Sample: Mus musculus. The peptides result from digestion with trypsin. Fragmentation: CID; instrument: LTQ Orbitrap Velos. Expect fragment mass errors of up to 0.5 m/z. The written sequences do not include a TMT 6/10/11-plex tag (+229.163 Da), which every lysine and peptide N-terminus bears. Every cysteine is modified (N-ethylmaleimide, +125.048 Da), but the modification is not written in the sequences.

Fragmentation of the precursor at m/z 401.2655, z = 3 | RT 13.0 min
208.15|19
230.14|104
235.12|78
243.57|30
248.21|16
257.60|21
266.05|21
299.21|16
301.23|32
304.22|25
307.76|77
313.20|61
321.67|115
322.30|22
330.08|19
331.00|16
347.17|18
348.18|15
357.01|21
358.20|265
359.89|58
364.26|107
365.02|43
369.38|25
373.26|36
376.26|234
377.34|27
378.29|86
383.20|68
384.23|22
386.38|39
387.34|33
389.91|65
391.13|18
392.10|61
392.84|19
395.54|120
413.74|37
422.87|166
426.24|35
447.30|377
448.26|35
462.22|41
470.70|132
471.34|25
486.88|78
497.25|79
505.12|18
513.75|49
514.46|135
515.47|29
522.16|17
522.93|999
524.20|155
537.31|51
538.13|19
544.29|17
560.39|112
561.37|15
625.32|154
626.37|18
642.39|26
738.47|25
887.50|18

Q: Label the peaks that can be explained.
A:
ion	m/z
y1	376.26
y2	447.30
y3	560.39
b1	386.38
b3	514.46
b4	642.39
b4^2+	321.67
b5^2+	378.29
b6^2+	413.74
b2-NH3	426.24
b3-NH3	497.25
b4-NH3	625.32
a1 or y1-H2O	358.20
p-H2O^3+	395.54
y1 iso1	377.34
y2 iso1	448.26
b3 iso1	515.47
y3 iso1	561.37
b4-NH3 iso1	626.37

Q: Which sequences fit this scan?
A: RGAQLAK 0.99

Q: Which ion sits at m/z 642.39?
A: m/z: 642.39 | Ion: b4 | Description: the first 4 residues (RGAQ), charge 1+

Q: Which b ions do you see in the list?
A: b1, b3, b4, b5 and b6.